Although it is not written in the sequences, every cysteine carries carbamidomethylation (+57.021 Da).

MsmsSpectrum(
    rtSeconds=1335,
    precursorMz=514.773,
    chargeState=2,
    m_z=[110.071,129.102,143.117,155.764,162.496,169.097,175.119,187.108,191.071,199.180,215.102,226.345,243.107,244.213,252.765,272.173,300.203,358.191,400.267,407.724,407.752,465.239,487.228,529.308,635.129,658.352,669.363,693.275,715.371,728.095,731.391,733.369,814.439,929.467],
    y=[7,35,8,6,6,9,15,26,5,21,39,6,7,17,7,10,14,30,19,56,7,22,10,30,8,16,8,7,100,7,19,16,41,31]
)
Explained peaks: 175.119: y1 | 272.173: y2 | 400.267: y3 | 529.308: y4 | 658.352: y5 | 715.371: y6 | 358.191: y6²⁺ | 814.439: y7 | 407.724: y7²⁺ | 929.467: y8 | 465.239: y8²⁺ | 215.102: b2 | 187.108: a2
Plausible peptides:
- VDVGEEKPR, near certain
PTMs: none; Bond coverage: 8 of 8; Neutral mass: 1027.531 Da; Order not fixed by the main ion series: none

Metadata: Taxon: Entamoeba histolytica HM-1:IMSS. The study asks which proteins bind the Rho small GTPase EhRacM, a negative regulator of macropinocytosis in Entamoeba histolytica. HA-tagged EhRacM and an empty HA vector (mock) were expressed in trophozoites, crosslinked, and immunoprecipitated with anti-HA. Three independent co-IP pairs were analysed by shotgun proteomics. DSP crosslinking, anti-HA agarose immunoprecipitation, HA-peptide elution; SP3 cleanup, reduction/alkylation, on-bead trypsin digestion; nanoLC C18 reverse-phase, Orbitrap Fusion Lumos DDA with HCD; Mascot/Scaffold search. Sample conditions: strain: HM-1:IMSS; material: trophozoites; genotype: HA-EhRacM overexpression; treatment: DSP crosslinking; medium: BIS medium; extract: anti-HA co-immunoprecipitation eluate. The peptides result from digestion with trypsin. The data come from Orbitrap Fusion Lumos.